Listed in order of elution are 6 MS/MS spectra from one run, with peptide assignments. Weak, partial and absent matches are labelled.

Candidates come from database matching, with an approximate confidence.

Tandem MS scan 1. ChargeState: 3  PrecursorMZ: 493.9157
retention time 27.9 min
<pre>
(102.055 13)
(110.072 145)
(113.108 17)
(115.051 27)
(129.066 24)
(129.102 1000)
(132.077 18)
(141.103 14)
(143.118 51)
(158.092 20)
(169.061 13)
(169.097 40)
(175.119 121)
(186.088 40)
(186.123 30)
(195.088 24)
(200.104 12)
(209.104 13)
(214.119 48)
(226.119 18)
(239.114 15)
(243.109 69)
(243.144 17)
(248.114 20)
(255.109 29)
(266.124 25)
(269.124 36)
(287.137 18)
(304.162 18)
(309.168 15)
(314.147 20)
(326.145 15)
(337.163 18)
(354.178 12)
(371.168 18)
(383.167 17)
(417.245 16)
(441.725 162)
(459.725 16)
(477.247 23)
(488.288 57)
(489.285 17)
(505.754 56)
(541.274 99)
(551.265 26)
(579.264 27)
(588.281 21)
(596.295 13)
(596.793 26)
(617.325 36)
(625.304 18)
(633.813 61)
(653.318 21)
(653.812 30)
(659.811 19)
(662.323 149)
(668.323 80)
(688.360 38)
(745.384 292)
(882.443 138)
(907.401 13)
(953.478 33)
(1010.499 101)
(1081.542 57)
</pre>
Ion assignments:
y1+ +R 175.119
y2+ +E 304.162
y3+ +L 417.245
y4+ +A 488.288
y5+ +E 617.325
y5++ 309.168
y6+ +A 688.360
y7+ +G 745.384
y8+ +H 882.443
y8++ 441.725
y9+ +A 953.478
y9++ 477.247
y10+ +G 1010.499
y10++ 505.754
y11+ +A 1081.542
y11++ 541.274
y13++ +GQ 633.813
y14++ +G 662.323
b2+ +[+57.0215]-VG 214.119
b14++ 653.318
y1-NH3+ 158.092
y2-NH3+ 287.137
y12-H2O++ 596.295
y12-NH3++ 596.793
y13-NH3++ 625.304
y14-NH3++ 653.812
a1+ 129.102
a2+ 186.123
a3+ 243.144
internal-GG 115.051
internal-AG 129.066
internal-GQ 186.088
internal-HG 195.088
internal-QA 200.104
internal-AH 209.104
internal-GGQ 243.109
internal-GAH 266.124
internal-GGQA 314.147
internal-AGAH 337.163
immonium E 102.055
immonium H 110.072
Proposed sequence: [+57.0215]-VGGQAGAHGAEALER
How sure: medium, 70%
Other candidates: nothing close

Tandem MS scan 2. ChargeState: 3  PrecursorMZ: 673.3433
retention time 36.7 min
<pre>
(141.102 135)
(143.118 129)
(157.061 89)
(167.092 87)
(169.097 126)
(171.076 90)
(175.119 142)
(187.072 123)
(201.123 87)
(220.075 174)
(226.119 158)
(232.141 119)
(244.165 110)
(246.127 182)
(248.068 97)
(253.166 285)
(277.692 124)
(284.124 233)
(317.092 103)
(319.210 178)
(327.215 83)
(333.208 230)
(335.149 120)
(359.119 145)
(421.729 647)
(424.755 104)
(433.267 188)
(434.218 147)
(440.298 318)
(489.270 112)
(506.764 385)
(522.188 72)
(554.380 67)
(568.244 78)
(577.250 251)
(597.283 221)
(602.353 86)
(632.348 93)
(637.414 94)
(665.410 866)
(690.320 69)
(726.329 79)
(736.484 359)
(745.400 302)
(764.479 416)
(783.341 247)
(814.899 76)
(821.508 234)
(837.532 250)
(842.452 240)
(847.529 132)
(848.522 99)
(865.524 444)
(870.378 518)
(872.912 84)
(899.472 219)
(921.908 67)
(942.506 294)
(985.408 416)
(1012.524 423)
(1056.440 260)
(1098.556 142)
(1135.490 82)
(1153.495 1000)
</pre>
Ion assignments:
y1+ +R 175.119
y2+ +C[+57.0215] 335.149
y3+ +V 434.218
y4+ +Y 597.283
y5+ +E 726.329
y6+ +G 783.341
y7+ +S 870.378
y8+ +D 985.408
y9+ +A 1056.440
y10+ +P 1153.495
y10++ 577.250
b2+ +[+57.0215]-LR 327.215
b3+ +L 440.298
b5+ +PQ 665.410
b5++ 333.208
b6+ +V 764.479
b7+ +T 865.524
b7++ 433.267
y10-H2O+ 1135.490
y10-H2O++ 568.244
b7-NH3++ 424.755
a1+ 143.118
a5+ 637.414
a6+ 736.484
a7+ 837.532
internal-PA-CO 141.102
internal-PA 169.097
internal-AD 187.072
internal-VT 201.123
internal-PQ 226.119
internal-PAD 284.124
Proposed sequence: [+57.0215]-LRLPQVTPADSGEYVC[+57.0215]R
How sure: medium, 70%
Other candidates: nothing close

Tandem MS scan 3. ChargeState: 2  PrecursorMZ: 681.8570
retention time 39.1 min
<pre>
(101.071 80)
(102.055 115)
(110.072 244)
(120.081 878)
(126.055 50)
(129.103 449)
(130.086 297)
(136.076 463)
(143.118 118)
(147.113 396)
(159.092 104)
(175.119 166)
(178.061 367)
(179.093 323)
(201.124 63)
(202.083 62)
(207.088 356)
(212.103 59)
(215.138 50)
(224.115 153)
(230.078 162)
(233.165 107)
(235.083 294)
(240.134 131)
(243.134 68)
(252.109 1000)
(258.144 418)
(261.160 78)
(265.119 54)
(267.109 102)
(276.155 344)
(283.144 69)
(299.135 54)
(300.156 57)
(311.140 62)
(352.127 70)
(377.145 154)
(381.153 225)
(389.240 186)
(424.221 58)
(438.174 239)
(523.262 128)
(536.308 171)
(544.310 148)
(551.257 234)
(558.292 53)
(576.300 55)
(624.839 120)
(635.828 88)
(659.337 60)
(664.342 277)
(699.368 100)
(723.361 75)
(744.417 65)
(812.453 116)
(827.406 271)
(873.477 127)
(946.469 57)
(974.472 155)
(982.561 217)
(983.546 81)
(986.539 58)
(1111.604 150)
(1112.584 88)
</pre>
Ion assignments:
y1+ +K 147.113
y2+ +E 276.155
y3+ +I 389.240
y4+ +F 536.308
y5+ +Y 699.368
y6+ +L 812.453
y8+ +GI 982.561
y9+ +E 1111.604
y10++ +H 624.839
b2+ +[+57.0215]-GH 252.109
b3+ +E 381.153
b4+ +G 438.174
b5+ +I 551.257
b6+ +L 664.342
b7+ +Y 827.406
b8+ +F 974.472
y1-H2O+ 129.103
y1-NH3+ 130.086
y2-H2O+ 258.144
a2+ 224.115
a5+ 523.262
internal-IE-CO 215.138
internal-FI-CO 233.165
internal-IE 243.134
internal-FI 261.160
internal-HE 267.109
internal-YF-CO 283.144
internal-EGI 300.156
internal-YF 311.140
internal-LYF 424.221
immonium E 102.055
immonium H 110.072
immonium F 120.081
immonium Y 136.076
Proposed sequence: [+57.0215]-GHEGILYFIEK
How sure: medium, 80%
Other candidates: GH[+57.0215]EGILYFIEK, very low, 5%
Too few site-determining ions to place the modification firmly.

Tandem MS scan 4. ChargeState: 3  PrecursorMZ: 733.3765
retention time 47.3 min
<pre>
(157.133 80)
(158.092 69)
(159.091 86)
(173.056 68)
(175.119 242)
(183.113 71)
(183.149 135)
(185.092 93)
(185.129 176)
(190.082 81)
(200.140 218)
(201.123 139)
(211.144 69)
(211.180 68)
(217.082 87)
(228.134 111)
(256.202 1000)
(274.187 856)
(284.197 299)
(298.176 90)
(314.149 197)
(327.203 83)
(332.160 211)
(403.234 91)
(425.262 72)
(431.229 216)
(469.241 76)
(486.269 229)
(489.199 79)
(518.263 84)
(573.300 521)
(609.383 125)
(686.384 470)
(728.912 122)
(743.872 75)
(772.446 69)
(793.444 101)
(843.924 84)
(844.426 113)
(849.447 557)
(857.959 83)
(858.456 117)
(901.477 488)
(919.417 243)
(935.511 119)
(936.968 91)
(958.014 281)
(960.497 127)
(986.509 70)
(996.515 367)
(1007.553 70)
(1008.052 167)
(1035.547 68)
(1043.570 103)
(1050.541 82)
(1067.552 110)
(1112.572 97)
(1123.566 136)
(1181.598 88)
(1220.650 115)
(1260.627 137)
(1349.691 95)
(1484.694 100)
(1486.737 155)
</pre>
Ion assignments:
y1+ +R 175.119
y2+ +V 274.187
y4+ +PD 486.269
y5+ +S 573.300
y6+ +L 686.384
y7+ +Y 849.447
y8+ +F 996.515
y9+ +A 1067.552
y10+ +N 1181.598
y13+ +SSE 1484.694
b2+ +[+57.0215]-LL 284.197
y1-NH3+ 158.092
y4-NH3+ 469.241
a2+ 256.202
internal-LS-H2O 183.113
internal-LP-CO 183.149
internal-PS 185.092
internal-LS 201.123
internal-LP 211.144
internal-SE 217.082
internal-LPS 298.176
internal-PSF-H2O 314.149
internal-PSF 332.160
internal-PSFV 431.229
internal-PSFVS 518.263
Proposed sequence: [+57.0215]-LLPSFVSSENAFYLSPDVR
How sure: medium, 65%
Other candidates: nothing close

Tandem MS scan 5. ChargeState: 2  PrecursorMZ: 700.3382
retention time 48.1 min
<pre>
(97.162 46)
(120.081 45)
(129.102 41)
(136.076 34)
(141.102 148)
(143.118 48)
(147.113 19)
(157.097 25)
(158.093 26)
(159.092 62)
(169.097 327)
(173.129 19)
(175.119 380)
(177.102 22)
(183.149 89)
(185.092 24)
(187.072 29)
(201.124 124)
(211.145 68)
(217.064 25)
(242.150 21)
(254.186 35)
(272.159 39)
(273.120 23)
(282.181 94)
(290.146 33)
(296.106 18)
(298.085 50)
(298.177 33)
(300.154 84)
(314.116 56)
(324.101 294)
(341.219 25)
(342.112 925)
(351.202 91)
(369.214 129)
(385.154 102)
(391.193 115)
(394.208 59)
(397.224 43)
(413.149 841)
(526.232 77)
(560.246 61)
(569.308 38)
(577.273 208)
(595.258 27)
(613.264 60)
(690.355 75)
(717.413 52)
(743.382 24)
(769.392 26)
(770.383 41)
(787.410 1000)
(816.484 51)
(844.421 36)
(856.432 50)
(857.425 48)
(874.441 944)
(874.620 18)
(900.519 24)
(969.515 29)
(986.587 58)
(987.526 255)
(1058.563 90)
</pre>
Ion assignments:
y1+ +R 175.119
y2+ +D 290.146
y3+ +T 391.193
y4+ +W 577.273
y5+ +I 690.355
y6+ +P 787.410
y6++ 394.208
y7+ +S 874.441
y8+ +L 987.526
y9+ +A 1058.563
b3+ +C[+39.9949]TP 342.112
b4+ +A 413.149
b5+ +L 526.232
b6+ +S 613.264
y1-NH3+ 158.093
y2-NH3+ 273.120
y4-NH3+ 560.246
y6-H2O+ 769.392
y6-NH3+ 770.383
y7-H2O+ 856.432
y8-H2O+ 969.515
y10-H2O++ 569.308
b3-H2O+ 324.101
b6-H2O+ 595.258
a2+ 217.064
a3+ 314.116
a4+ 385.154
internal-PA-CO 141.102
internal-SP-CO 157.097
internal-PA 169.097
internal-LS-CO 173.129
internal-PI-CO 183.149
internal-SP 185.092
internal-LS 201.124
internal-PI 211.145
internal-ALS 272.159
internal-PAL 282.181
internal-LSP 298.177
internal-PALS 369.214
internal-PIW 397.224
immonium W 159.092
Proposed sequence: C[+39.9949]TPALSPIWTDR
How sure: medium, 70%
Other candidates: nothing close

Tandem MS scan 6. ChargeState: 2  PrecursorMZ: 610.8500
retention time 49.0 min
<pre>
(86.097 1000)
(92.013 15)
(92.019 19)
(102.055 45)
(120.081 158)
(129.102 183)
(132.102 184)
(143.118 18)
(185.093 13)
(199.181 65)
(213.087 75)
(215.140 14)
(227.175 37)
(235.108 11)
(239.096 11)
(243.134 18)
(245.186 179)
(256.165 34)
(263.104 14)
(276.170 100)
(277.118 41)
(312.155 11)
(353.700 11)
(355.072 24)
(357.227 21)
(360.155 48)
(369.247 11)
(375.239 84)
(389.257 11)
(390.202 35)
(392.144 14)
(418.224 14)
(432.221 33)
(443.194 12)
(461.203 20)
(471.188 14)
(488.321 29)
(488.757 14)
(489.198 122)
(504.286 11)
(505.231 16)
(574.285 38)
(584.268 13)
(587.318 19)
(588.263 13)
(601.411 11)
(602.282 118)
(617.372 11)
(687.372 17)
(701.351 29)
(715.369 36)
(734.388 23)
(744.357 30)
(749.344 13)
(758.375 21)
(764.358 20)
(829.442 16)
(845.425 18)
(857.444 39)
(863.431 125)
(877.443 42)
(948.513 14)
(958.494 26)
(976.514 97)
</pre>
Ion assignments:
y1+ +L 132.102
y2+ +L 245.186
b2+ +FK 276.170
b3+ +V 375.239
b5+ +PD 587.318
b6+ +F 734.388
b7+ +E 863.431
b7++ 432.221
b8+ +L 976.514
b8++ 488.757
y2-H2O+ 227.175
b3-H2O+ 357.227
b7-H2O+ 845.425
b8-H2O+ 958.494
a8+ 948.513
internal-PD-CO 185.093
internal-PD 213.087
internal-EL-CO 215.140
internal-DF-CO 235.108
internal-EL 243.134
internal-DF 263.104
internal-FE 277.118
internal-VPD 312.155
internal-PDF 360.155
internal-FEL 390.202
internal-DFE 392.144
internal-PDFE 489.198
internal-DFEL 505.231
internal-PDFEL 602.282
internal-PDFELL 715.369
immonium L/I 86.097
immonium E 102.055
immonium F 120.081
Proposed sequence: FKVPDFELLL
How sure: high, 99%
Other candidates: nothing close
Formula: C61H93N11O15
Precursor mass error: +0.2 ppm
Share of listed intensity explained: 77%

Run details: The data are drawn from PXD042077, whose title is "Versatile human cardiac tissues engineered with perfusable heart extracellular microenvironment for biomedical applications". Species sampled: Sus scrofa domesticus. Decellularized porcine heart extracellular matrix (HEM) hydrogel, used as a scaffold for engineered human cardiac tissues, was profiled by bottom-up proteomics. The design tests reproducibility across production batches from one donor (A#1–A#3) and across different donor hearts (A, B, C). The sample: material: decellularized heart extracellular matrix hydrogel. Enzyme: trypsin. Note that the data were acquired on Q Exactive HF with HCD fragmentation.